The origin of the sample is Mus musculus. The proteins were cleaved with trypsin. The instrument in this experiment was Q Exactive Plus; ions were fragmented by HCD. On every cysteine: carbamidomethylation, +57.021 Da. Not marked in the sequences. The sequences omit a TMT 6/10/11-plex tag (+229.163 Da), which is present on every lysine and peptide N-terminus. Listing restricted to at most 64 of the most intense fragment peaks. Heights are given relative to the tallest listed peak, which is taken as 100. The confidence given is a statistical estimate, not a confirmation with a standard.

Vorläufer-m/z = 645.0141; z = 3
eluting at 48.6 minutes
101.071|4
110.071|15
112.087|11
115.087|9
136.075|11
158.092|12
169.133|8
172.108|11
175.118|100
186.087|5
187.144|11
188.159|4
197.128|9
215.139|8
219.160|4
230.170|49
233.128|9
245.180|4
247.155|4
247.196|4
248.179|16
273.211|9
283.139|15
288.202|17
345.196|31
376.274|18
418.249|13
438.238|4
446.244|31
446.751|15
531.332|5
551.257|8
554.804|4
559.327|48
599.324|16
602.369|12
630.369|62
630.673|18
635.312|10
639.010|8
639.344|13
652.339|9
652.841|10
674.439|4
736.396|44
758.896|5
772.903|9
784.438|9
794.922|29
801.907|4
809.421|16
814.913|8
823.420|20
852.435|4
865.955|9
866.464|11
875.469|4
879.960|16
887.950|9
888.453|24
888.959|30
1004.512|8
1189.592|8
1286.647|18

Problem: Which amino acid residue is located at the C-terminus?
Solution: R (arginine).

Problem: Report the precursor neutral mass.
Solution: Multiplying (m/z − 1.00728) by 3 gives a neutral mass of 1932.020 Da.

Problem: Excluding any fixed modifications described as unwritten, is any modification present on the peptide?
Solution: No reportable modification.

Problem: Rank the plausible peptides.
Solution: DTLAPGQERPYSTIR
Probability: 99%

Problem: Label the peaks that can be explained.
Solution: 175.118 y1; 288.202 y2; 639.344 y5; 736.396 y6; 446.751 y7 2+; 652.339 y11 2+; 794.922 y14 2+; 345.196 b1; 446.244 b2; 559.327 b3; 630.369 b4; 784.438 b6; 599.324 b9 2+; 772.903 b12 2+; 823.420 b13 2+; 879.960 b14 2+; 158.092 y1-NH3; 875.469 y7-NH3; 438.238 y7-NH3 2+; 1004.512 y8-NH3; 1189.592 y10-NH3; 1286.647 y11-NH3; 814.913 b13-NH3 2+; 418.249 a2; 531.332 a3; 602.369 a4; 639.010 precursor-H2O 3+; 186.087 GQ internal; 187.144 TL-CO internal; 197.128 TL-H2O internal; 215.139 TL internal; 283.139 PGQ internal; 101.071 Q immonium; 112.087 R-NH3 immonium; 136.075 Y immonium; 230.170 cleaved tag; 652.841 y11 2+ isotope

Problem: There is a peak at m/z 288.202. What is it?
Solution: Assignment for m/z 288.202: y2, i.e. the last 2 residues (IR), charge 1+.